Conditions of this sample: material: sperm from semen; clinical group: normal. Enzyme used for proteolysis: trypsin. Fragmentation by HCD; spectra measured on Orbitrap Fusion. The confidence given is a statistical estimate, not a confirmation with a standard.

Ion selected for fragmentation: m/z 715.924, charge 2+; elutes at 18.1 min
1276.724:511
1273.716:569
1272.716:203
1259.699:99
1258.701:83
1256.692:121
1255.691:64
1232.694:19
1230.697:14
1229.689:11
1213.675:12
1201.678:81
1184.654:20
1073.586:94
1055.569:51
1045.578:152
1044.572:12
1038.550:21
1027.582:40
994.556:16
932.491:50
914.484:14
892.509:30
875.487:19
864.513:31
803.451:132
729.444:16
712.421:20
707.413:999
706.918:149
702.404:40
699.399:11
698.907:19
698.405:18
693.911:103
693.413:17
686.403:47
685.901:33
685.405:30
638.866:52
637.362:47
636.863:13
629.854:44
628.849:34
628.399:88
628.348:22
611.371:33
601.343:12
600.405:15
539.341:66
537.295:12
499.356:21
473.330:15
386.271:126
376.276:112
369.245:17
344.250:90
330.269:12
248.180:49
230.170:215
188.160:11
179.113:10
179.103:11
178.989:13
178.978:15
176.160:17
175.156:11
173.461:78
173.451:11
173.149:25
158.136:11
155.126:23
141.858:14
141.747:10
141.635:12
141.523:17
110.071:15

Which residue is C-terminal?
Lysine, i.e. K.

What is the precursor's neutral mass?
1429.833 Da, calculated as (m/z − 1.00728) × 2.

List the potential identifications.
(tmt)-RLETYYK(tmt)
Certainty: high, 99%

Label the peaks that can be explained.
707.413 (prec-NH3++) | 230.170 (cleaved tag) | 1045.578 (y6) | 706.918 (prec-H2O++) | 803.451 (y4) | 386.271 (b1) | 376.276 (y1) | 628.399 (b3) | 539.341 (y2) | 1055.569 (b6) | 932.491 (y5) | 1027.582 (a6) | 702.404 (y3) | 611.371 (b3-NH3) | 864.513 (a5) | 892.509 (b5) | 499.356 (b2) | 1038.550 (b6-NH3) | 712.421 (b4-NH3) | 875.487 (b5-NH3) | 729.444 (b4) | 600.405 (a3) | 914.484 (y5-H2O)

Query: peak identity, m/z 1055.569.
You are looking at b6 at m/z 1055.569, which corresponds to the first 6 residues (RLETYY), charge 1+.

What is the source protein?
Adenylate kinase isoenzyme 1 (AK1, P00568), residues 149 to 155.

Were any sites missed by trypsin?
1, C-terminal to R1.

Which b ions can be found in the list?
b1, b2, b3, b4, b5 and b6.